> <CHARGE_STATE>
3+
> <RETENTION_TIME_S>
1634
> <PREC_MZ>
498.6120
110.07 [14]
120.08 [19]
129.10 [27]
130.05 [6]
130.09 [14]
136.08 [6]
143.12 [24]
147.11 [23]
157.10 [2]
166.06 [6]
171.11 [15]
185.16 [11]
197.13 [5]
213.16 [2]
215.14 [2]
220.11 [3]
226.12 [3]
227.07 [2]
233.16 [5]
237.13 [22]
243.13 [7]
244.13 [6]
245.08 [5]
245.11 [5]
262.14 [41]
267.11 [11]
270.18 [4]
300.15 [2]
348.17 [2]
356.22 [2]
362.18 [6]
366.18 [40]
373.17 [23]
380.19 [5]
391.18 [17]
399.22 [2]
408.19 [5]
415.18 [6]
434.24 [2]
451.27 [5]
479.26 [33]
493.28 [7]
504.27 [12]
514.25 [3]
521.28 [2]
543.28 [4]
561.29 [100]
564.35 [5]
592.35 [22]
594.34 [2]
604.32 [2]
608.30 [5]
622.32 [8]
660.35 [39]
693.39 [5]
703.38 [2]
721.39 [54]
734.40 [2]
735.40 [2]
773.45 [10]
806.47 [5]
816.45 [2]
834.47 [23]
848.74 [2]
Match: VHELLELVGLEDK [secure]
Modifications: none; Chemical formula: C67H112N16O22; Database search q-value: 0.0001; Protein's organism: Helicobacter pylori; Precursor neutral mass: 1492.814 Da
Annotated peaks: 110.07 H immonium, 129.10 y1-H2O, 130.09 y1-NH3, 143.12 internal GL-CO, 147.11 y1, 157.10 internal VG, 171.11 internal GL, 185.16 internal LV-CO, 213.16 internal LV, 215.14 internal EL-CO, 227.07 internal ED-H2O, 237.13 b2, 243.13 internal EL, 244.13 y2-H2O, 245.08 internal ED, 245.11 y2-NH3, 262.14 y2, 267.11 internal HE, 270.18 internal LVG, 300.15 internal GLE, 348.17 b3-H2O, 356.22 internal ELL, 362.18 internal HEL-H2O, 366.18 b3, 373.17 y3-H2O, 380.19 internal HEL, 391.18 y3, 399.22 internal ELVG, 415.18 internal GLED, 451.27 a4, 479.26 b4, 493.28 internal HELL, 504.27 y4, 543.28 y5-H2O, 561.29 y5, 564.35 a5, 592.35 b5, 660.35 y6, 693.39 a6, 703.38 b6-H2O, 721.39 b6, 773.45 y7, 806.47 a7, 834.47 b7

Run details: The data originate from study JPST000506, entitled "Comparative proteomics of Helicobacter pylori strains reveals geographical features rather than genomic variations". Sample conditions: organism: Helicobacter pylori. Proteolysis was carried out with trypsin.